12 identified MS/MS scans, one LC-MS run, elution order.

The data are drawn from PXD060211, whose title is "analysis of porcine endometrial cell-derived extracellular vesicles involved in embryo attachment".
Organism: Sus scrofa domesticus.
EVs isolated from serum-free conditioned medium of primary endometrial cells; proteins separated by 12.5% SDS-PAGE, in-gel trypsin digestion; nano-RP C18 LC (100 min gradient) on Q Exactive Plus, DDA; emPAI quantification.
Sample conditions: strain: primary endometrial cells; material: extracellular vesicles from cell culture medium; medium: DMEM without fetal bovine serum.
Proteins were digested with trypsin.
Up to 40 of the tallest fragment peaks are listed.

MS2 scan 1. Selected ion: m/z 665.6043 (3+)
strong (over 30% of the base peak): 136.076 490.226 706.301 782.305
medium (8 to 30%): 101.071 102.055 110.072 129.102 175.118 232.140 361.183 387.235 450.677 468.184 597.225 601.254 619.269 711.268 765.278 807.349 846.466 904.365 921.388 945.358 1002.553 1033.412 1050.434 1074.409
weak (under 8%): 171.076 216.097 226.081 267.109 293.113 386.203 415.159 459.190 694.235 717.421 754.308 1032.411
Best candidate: SNEHENAYENTSEEEGR (0.99)
Peak labels: [(175.12, "y1"), (232.14, "y2"), (361.18, "y3"), (490.23, "y4"), (619.27, "y5"), (706.30, "y6"), (807.35, "y7"), (921.39, "y8"), (1050.43, "y9"), (468.18, "b4"), (597.23, "b5"), (711.27, "b6"), (782.31, "b7"), (1074.41, "b9"), (601.25, "y5-H2O"), (904.37, "y8-NH3"), (1033.41, "y9-NH3"), (226.08, "b4-NH3²⁺"), (694.24, "b6-NH3"), (765.28, "b7-NH3"), (754.31, "a7"), (216.10, "internal NT"), (267.11, "internal EH"), (293.11, "internal YE"), (102.06, "imm(E)"), (110.07, "imm(H)"), (136.08, "imm(Y)")]

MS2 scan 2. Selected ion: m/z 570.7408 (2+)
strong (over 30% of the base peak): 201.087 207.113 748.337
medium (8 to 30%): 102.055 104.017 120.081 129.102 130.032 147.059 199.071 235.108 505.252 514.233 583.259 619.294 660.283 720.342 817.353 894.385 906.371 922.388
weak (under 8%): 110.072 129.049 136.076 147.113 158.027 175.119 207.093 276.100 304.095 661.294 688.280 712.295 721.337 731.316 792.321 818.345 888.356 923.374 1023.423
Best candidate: SFNRNEC[+71.0371]EA (0.90)
Peak labels: [(792.32, "y6"), (906.37, "y7"), (235.11, "b2"), (505.25, "b4"), (619.29, "b5"), (748.34, "b6"), (922.39, "b7"), (201.09, "y2-H2O"), (888.36, "y7-H2O"), (731.32, "b6-NH3"), (207.11, "a2"), (720.34, "a6"), (894.39, "a7"), (276.10, "internal EC[+71.0371]-CO"), (304.10, "internal EC[+71.0371]"), (514.23, "internal NRNE"), (102.06, "imm(E)"), (120.08, "imm(F)")]

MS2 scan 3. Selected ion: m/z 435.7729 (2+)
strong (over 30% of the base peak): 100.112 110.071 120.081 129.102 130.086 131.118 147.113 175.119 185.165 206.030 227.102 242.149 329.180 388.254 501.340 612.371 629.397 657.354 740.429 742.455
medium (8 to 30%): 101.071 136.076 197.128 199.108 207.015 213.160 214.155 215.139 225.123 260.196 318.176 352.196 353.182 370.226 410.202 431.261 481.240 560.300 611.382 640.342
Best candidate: LQQIGALK (0.98)
Peak labels: [(147.11, "y1"), (260.20, "y2"), (388.25, "y4"), (501.34, "y5"), (629.40, "y6"), (242.15, "b2"), (129.10, "y1-H2O"), (130.09, "y1-NH3"), (612.37, "y6-NH3"), (740.43, "y7-NH3"), (225.12, "b2-NH3"), (352.20, "b3-H2O"), (353.18, "b3-NH3"), (214.16, "a2"), (101.07, "imm(Q)")]

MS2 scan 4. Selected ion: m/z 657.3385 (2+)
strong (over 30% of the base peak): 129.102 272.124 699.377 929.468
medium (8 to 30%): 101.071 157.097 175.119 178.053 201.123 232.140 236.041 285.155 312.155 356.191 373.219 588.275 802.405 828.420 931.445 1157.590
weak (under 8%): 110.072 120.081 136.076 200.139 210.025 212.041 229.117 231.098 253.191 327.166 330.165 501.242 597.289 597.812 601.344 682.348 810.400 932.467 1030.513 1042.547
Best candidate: GVDLTEPTQPTR (0.99)
Peak labels: [(175.12, "y1"), (373.22, "y3"), (699.38, "y6"), (828.42, "y7"), (929.47, "y8"), (1042.55, "y9"), (157.10, "b2"), (272.12, "b3"), (356.19, "y3-NH3"), (682.35, "y6-NH3"), (597.29, "b6-H2O"), (129.10, "a2"), (201.12, "internal DL-CO"), (229.12, "internal DL"), (231.10, "internal TE"), (312.16, "internal DLT-H2O"), (327.17, "internal PTQ"), (330.17, "internal DLT"), (101.07, "imm(Q)")]

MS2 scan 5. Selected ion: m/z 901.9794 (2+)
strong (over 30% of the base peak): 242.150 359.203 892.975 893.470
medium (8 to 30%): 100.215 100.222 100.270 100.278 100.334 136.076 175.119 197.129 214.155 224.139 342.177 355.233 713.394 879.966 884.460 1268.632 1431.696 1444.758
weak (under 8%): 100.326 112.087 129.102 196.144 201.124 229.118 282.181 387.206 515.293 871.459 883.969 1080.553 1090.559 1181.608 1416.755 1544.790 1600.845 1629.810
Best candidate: QLIYSTNNRPTGVPSR (0.90)
Peak labels: [(175.12, "y1"), (359.20, "y3"), (515.29, "y5"), (713.39, "y7"), (242.15, "b2"), (355.23, "b3"), (1090.56, "b9"), (1444.76, "b13"), (342.18, "y3-NH3"), (1080.55, "y10-NH3"), (1181.61, "y11-NH3"), (1268.63, "y12-NH3"), (1431.70, "y13-NH3"), (1544.79, "y14-NH3"), (224.14, "b2-H2O"), (214.16, "a2"), (1416.76, "a13"), (892.98, "precursor-H2O²⁺"), (893.47, "precursor-NH3²⁺"), (197.13, "internal VP"), (112.09, "imm(R-NH3)"), (136.08, "imm(Y)")]

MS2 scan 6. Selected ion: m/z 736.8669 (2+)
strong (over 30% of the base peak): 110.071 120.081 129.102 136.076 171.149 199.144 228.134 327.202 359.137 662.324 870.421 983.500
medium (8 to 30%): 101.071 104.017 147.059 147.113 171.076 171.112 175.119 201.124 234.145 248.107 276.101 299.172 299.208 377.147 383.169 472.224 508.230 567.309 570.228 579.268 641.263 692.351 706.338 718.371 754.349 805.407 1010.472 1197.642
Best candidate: C[+71.0371]TTLISSEGYISK (0.90)
Peak labels: [(147.11, "y1"), (234.15, "y2"), (567.31, "y5"), (870.42, "y8"), (983.50, "y9"), (1197.64, "y11"), (276.10, "b2"), (377.15, "b3"), (129.10, "y1-H2O"), (359.14, "b3-H2O"), (472.22, "b4-H2O"), (147.06, "a1"), (248.11, "a2"), (136.08, "imm(Y)")]

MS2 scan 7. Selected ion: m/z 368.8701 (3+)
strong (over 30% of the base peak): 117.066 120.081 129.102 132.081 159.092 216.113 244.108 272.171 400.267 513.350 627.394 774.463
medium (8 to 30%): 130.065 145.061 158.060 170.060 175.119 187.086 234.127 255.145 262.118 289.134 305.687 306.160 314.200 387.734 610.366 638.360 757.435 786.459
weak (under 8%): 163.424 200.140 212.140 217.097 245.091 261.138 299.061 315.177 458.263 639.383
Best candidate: SGWFNLKPR (0.99)
Peak labels: [(175.12, "y1"), (272.17, "y2"), (400.27, "y3"), (513.35, "y4"), (627.39, "y5"), (314.20, "y5²⁺"), (774.46, "y6"), (387.73, "y6²⁺"), (145.06, "b2"), (255.15, "y2-NH3"), (610.37, "y5-NH3"), (305.69, "y5-NH3²⁺"), (757.44, "y6-NH3"), (117.07, "a2"), (216.11, "internal GW-CO"), (244.11, "internal GW"), (262.12, "internal FN"), (120.08, "imm(F)"), (159.09, "imm(W)")]

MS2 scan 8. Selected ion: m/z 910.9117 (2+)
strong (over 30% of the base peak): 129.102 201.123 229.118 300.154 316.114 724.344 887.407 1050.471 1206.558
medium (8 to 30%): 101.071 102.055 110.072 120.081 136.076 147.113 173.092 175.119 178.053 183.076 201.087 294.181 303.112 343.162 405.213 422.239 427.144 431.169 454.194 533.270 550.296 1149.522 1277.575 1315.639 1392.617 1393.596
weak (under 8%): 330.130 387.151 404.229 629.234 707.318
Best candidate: VEAEDAGVYYC[+71.0371]QQFK (0.90)
Peak labels: [(147.11, "y1"), (294.18, "y2"), (422.24, "y3"), (550.30, "y4"), (724.34, "y5"), (887.41, "y6"), (1050.47, "y7"), (1206.56, "y9"), (1392.62, "y11"), (229.12, "b2"), (300.15, "b3"), (129.10, "y1-H2O"), (404.23, "y3-H2O"), (405.21, "y3-NH3"), (533.27, "y4-NH3"), (707.32, "y5-NH3"), (201.12, "a2"), (173.09, "internal EA-CO"), (183.08, "internal EA-H2O"), (201.09, "internal EA"), (303.11, "internal C[+71.0371]Q"), (316.11, "internal AED"), (330.13, "internal EAE"), (343.16, "internal DAGV"), (387.15, "internal AEDA"), (431.17, "internal C[+71.0371]QQ"), (629.23, "internal YYC[+71.0371]Q"), (101.07, "imm(Q)"), (102.06, "imm(E)"), (120.08, "imm(F)"), (136.08, "imm(Y)")]

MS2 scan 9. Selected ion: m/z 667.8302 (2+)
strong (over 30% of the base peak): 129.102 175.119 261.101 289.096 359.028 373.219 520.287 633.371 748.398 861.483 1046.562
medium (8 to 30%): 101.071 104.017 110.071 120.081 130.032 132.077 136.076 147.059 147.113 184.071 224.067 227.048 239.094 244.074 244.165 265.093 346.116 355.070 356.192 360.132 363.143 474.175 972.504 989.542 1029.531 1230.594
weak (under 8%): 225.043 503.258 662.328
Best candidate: NC[+71.0371]GQLDIFPTR (0.90)
Peak labels: [(175.12, "y1"), (373.22, "y3"), (520.29, "y4"), (633.37, "y5"), (748.40, "y6"), (861.48, "y7"), (989.54, "y8"), (1046.56, "y9"), (289.10, "b2"), (346.12, "b3"), (474.18, "b4"), (356.19, "y3-NH3"), (503.26, "y4-NH3"), (972.50, "y8-NH3"), (1029.53, "y9-NH3"), (261.10, "a2"), (360.13, "internal C[+71.0371]GQ"), (101.07, "imm(Q)"), (120.08, "imm(F)")]

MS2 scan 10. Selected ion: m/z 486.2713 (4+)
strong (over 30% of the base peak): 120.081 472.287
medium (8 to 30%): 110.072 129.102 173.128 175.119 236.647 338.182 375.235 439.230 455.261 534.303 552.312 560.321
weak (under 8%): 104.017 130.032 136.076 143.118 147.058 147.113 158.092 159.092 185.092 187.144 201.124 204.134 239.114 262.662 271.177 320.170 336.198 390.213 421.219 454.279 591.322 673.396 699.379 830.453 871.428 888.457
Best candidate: SIHTLFGDKLC[+71.0371]AIPSLR (0.90)
Peak labels: [(175.12, "y1"), (375.24, "y3"), (472.29, "y4"), (236.65, "y4²⁺"), (830.45, "y7"), (201.12, "b2"), (338.18, "b3"), (439.23, "b4"), (552.31, "b5"), (699.38, "b6"), (871.43, "b8"), (158.09, "y1-NH3"), (271.18, "y2-NH3"), (454.28, "y4-H2O"), (455.26, "y4-NH3"), (320.17, "b3-H2O"), (421.22, "b4-H2O"), (534.30, "b5-H2O"), (173.13, "a2"), (185.09, "internal PS"), (239.11, "internal HT"), (110.07, "imm(H)"), (120.08, "imm(F)")]

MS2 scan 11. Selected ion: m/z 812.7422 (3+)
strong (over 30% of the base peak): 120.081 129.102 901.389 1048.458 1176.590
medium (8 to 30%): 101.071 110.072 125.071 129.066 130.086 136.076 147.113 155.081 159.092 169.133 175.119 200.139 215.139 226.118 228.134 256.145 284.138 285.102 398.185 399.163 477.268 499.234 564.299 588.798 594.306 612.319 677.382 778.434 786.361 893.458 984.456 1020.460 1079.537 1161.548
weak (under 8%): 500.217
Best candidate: M[+15.9949]HITLC[+71.0371]DFIVPWDTLSTTQK (0.90)
Peak labels: [(147.11, "y1"), (477.27, "y4"), (564.30, "y5"), (677.38, "y6"), (778.43, "y7"), (893.46, "y8"), (1079.54, "y9"), (1176.59, "y10"), (588.80, "y10²⁺"), (285.10, "b2"), (398.19, "b3"), (499.23, "b4"), (612.32, "b5"), (786.36, "b6"), (901.39, "b7"), (1048.46, "b8"), (1161.55, "b9"), (129.10, "y1-H2O"), (130.09, "y1-NH3"), (594.31, "b5-H2O"), (984.46, "b8-CH4SO"), (1020.46, "a8"), (215.14, "internal IT"), (256.15, "internal PW-CO"), (284.14, "internal PW"), (500.22, "internal PWDT"), (101.07, "imm(Q)"), (110.07, "imm(H)"), (120.08, "imm(F)"), (159.09, "imm(W)")]

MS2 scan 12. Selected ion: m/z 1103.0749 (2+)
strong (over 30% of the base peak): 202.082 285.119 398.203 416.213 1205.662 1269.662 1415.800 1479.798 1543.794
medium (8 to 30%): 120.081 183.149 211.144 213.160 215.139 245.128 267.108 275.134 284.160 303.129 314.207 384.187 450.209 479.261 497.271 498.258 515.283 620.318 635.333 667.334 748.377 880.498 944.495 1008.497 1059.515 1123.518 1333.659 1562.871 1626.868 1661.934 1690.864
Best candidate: NSTIVFPLPIDM[Oxidation]LQGIM[Oxidation]GAR (0.99)
Peak labels: [(450.21, "y4"), (620.32, "y6"), (748.38, "y7"), (1008.50, "y9"), (1123.52, "y10"), (1333.66, "y12"), (667.33, "y12²⁺"), (1543.79, "y14"), (1690.86, "y15"), (202.08, "b2"), (303.13, "b3"), (416.21, "b4"), (515.28, "b5"), (944.50, "y9-CH4SO"), (1269.66, "y12-CH4SO"), (635.33, "y12-CH4SO²⁺"), (1479.80, "y14-CH4SO"), (1626.87, "y15-CH4SO"), (285.12, "b3-H2O"), (398.20, "b4-H2O"), (497.27, "b5-H2O"), (498.26, "b5-NH3"), (275.13, "a3"), (183.15, "internal PL-CO"), (211.14, "internal PL"), (213.16, "internal IV"), (215.14, "internal TI"), (245.13, "internal FP"), (314.21, "internal TIV"), (120.08, "imm(F)")]